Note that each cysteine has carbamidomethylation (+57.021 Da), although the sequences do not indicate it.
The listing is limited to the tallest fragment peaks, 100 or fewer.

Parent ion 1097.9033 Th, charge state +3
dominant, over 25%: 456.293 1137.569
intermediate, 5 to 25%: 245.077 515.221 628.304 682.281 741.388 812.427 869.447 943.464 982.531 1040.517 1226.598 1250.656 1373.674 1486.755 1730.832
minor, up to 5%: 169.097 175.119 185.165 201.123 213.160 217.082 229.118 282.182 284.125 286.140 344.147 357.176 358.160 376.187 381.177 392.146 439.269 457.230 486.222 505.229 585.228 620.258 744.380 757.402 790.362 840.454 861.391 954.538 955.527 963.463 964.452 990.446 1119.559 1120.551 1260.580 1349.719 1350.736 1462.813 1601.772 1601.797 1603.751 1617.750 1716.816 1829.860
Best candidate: DRQDLLAGIDEFLDEVIVLPPGEWDPAIR
Probability: 75%
Next best: DRQDLIAGIDEFLDEVIVLPPGEWDPAIR (prob. 25%)
Ion assignments under the best match:
y(1)	175.12
y(4)	456.29
y(6)	757.40
y(8)	943.46
y(9)	1040.52
y(10)	1137.57
y(11)	1250.66
y(12)	1349.72
y(13)	1462.81
b(4)	515.22
b(5)	628.30
b(6)	741.39
b(7)	812.43
b(8)	869.45
b(9)	982.53
b(11)	1226.60
b(12)	1373.67
b(13)	1486.76
b(14)	1601.77
b(15)	1730.83
y(4)-NH3	439.27
y(10)-H2O	1119.56
y(10)-NH3	1120.55
a(9)	954.54
int PA	169.10
int VI-CO	185.17
int DL-CO	201.12
int VI	213.16
int DE-CO	217.08
int DL	229.12
int DE	245.08
int PAI	282.18
int PGE	284.13
int GID	286.14
int DEV	344.15
int QDL	357.18
int IDE	358.16
int FLD	376.19
int PPGE	381.18
int DEF	392.15
int LDEV	457.23
int IDEF	505.23
int PGEWD	585.23
int PPGEWD	682.28

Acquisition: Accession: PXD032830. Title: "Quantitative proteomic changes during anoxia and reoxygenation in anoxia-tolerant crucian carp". Tissue lysis, acetone precipitation, reduction and alkylation, trypsin digestion, ZipTip C18 cleanup; nano-LC on a 50 cm PepMap C18 column with a Q Exactive, data-dependent top-10 HCD, label-free quantification. Sample details: organism: Carassius carassius. Cleaved with trypsin. Instrument for these spectra: Q Exactive.